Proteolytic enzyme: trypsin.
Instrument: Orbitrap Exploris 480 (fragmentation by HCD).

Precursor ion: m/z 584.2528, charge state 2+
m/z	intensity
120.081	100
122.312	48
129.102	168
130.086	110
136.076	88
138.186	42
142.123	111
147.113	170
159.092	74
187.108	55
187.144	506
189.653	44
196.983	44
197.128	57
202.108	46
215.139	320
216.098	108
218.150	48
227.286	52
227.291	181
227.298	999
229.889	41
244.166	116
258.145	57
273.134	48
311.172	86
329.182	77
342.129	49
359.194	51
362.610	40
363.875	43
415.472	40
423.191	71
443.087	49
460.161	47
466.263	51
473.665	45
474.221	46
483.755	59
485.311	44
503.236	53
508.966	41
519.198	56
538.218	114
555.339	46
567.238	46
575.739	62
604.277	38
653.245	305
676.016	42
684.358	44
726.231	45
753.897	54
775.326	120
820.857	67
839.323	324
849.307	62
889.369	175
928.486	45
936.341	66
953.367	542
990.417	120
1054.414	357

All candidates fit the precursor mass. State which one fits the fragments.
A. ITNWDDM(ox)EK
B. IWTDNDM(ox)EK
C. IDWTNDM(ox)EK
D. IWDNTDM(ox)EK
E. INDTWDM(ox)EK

The peptide is ITNWDDM(ox)EK (A).

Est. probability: 0.99
Peak identities: 129.102 y1-H2O, 130.086 y1-NH3, 147.113 y1, 159.092 immonium W, 187.144 a2, 197.128 b2-H2O, 215.139 b2, 216.098 internal TN, 258.145 y2-H2O, 311.172 b3-H2O, 329.182 b3, 359.194 y3-CH4SO, 423.191 y3, 474.221 y4-CH4SO, 519.198 y8-NH3²⁺, 538.218 y4, 575.739 precursor-NH3²⁺, 653.245 y5, 775.326 y6-CH4SO, 839.323 y6, 889.369 y7-CH4SO, 936.341 y7-NH3, 953.367 y7, 990.417 y8-CH4SO, 1054.414 y8